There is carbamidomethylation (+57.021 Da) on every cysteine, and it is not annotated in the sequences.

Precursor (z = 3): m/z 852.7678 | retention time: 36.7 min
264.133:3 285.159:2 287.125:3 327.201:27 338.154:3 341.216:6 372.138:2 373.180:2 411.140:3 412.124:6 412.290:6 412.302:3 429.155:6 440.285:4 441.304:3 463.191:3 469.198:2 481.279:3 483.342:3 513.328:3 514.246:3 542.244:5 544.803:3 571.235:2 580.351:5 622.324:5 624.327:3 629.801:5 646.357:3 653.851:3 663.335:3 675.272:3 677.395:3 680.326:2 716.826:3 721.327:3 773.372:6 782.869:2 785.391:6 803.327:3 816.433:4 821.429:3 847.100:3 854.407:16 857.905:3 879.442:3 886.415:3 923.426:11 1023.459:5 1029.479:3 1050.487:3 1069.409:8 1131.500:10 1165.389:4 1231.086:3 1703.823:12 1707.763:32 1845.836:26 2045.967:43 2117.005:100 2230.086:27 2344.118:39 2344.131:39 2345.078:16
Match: VINIASIDGQSVTKDETYPYGASK, very likely, 90%
PTMs: none | Monoisotopic mass: 2555.2755 Da | Precursor error: +2.4 ppm | Bonds covered: 10 of 23 | From protein: D-xylose 1-dehydrogenase (CCNA_01642, A0A0H3C8G0) | Residues: 143-166 | Organism: Caulobacter vibrioides | Order not shown by the fragments: V1-I2, S6-I7, D8-Q10, S11-V12, K14-T17, P19-K24
Explained peaks: y6 = 622.324 | y7 +Y = 785.391 | y11^2+ = 629.801 | y12^2+ +T = 680.326 | y14^2+ +SV = 773.372 | y17 +DGQ = 1845.836 | y17^2+ = 923.426 | y19 +SI = 2045.967 | y20 +A = 2117.005 | y21 +I = 2230.086 | y22 +N = 2344.131 | b3 +VIN = 327.201 | b4 +I = 440.285 | y20-NH3^2+ = 1050.487 | b6-H2O = 580.351 | a4 = 412.290 | precursor-NH3^3+ = 847.100 | internal INI = 341.216

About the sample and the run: In terms of species, the sample is from Caulobacter vibrioides NA1000. Recorded for this sample: strain: NA1000; medium: PYE. Protein cleavage by trypsin. Acquisition was done on timsTOF Pro.